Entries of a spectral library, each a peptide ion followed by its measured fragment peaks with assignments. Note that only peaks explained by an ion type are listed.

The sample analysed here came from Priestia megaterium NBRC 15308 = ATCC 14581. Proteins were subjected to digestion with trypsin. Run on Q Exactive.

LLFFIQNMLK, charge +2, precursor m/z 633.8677
• 101.071 [3] "immonium Q"
• 104.053 [5] "immonium M"
• 120.081 [100] "immonium F"
• 129.102 [14] "y1-H2O"
• 130.087 [9] "y1-NH3"
• 147.112 [12] "y1"
• 199.180 [90] "a2"
• 218.096 [1] "NM-CO internal"
• 227.175 [41] "b2"
• 233.164 [12] "LF-CO internal"
• 242.148 [4] "IQ internal"
• 243.108 [5] "QN internal"
• 246.090 [4] "NM internal"
• 260.195 [4] "y2"
• 261.159 [9] "LF internal"
• 267.149 [26] "FF-CO internal"
• 295.144 [8] "FF internal"
• 356.190 [3] "IQN internal"
• 359.174 [3] "NML internal"
• 374.148 [4] "QNM internal"
• 374.243 [3] "b3"
• 391.239 [3] "y3"
• 505.275 [4] "y4"
• 616.309 [6] "y5-NH3"
• 746.425 [13] "y6"
• 893.487 [4] "y7"
Assignment confidence: confident